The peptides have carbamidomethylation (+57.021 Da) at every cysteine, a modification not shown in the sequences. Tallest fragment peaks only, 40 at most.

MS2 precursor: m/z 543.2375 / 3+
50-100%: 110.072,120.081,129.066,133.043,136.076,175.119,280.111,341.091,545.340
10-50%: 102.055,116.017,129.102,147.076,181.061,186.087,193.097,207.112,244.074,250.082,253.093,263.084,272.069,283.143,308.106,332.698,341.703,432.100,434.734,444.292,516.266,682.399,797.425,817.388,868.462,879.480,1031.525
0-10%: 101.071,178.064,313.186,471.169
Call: ECCFYADHTGLVR (50%) or ECCFYADHTGIVR (50%)
Precursor neutral mass: 1626.691 Da
Peak assignments (first sequence): 136.076 is immonium Y, 133.043 is immonium C(cam), 280.111 is internal CF-CO, 120.081 is immonium F, 545.340 is y5, 110.072 is immonium H, 175.119 is y1, 682.399 is y6, 868.462 is y8, 444.292 is y4, 797.425 is y7, 272.069 is b2-H2O, 308.106 is internal CF, 1031.525 is y9, 516.266 is y9++, 102.055 is a1, 341.703 is y6++, 432.100 is b3-H2O, 434.734 is y8++, 332.698 is y6-H2O++, 253.093 is internal DH, 471.169 is internal CFY

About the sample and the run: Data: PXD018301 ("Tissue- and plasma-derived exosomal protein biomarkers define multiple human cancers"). Species listed for the study: Homo sapiens and Mus musculus. The sample: strain: Pan02 (pancreatic cancer cell line); material: exosomes from cell culture supernatant; extract: sequential ultracentrifugation, tryptic digest. Proteins were digested with trypsin. Precursors were fragmented using HCD.